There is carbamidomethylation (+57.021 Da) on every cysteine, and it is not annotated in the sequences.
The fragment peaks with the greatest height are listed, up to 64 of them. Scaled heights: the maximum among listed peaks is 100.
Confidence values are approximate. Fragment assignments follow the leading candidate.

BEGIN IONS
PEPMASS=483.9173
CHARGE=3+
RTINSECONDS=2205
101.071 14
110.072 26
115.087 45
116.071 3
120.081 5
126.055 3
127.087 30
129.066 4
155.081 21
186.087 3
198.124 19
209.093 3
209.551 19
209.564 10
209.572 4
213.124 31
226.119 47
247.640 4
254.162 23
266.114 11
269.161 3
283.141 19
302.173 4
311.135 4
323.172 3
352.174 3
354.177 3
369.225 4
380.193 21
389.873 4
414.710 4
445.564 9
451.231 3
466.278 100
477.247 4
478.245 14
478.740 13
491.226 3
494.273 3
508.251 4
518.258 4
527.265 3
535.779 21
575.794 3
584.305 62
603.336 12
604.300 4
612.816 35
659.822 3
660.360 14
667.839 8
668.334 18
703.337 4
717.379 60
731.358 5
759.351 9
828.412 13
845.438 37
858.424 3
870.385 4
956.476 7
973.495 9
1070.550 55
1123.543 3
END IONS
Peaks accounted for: 466.28 [y4], 584.31 [y11^2], 717.38 [y7], 1070.55 [y10], 226.12 [b2], 845.44 [y8], 612.82 [y12^2], 213.12 [y2], 127.09 [int GP-28], 110.07 [immonium H], 254.16 [int PR], 155.08 [int GP], 535.78 [y10^2], 380.19 [b4], 198.12 [a2], 283.14 [b3], 668.33 [y13-17^2], 660.36 [y6], 101.07 [immonium Q], 478.25 [parent-17^3], 828.41 [y8-17], 478.74 [y9-17^2], 603.34 [y5], 266.11 [b3-17], 973.50 [y9], 667.84 [b13^2], 956.48 [y9-17], 302.17 [y5^2], 414.71 [y8-17^2], 389.87 [y11^3], 508.25 [int PPQQG], 477.25 [b5], 369.23 [y3], 604.30 [y12-17^2], 575.79 [y11-17^2], 116.07 [y1], 323.17 [int PPQ], 186.09 [int QG], 354.18 [int PQQ], 527.27 [y10-17^2], 451.23 [int PPQQ], 209.09 [b2-17]
Putative peptide: PQGPPQQGGHPRPP
Conf.: high
Alternatives: none
Monoisotopic mass: 1448.7273 Da
Bond coverage: 12 of 13
Source protein: Salivary acidic proline-rich phosphoprotein 1/2 (PRH1, P02810)
Protein positions: 108-121
Protein's organism: Homo sapiens

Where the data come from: Sample origin: Homo sapiens. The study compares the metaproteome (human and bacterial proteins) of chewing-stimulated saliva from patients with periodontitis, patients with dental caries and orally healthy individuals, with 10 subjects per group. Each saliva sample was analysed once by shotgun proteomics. The sample: material: stimulated saliva; extract: LysC and trypsin digest; method: nano-LC C18 reversed phase, Q Exactive HF, top12 DDA HCD. Note that fragmentation was by HCD.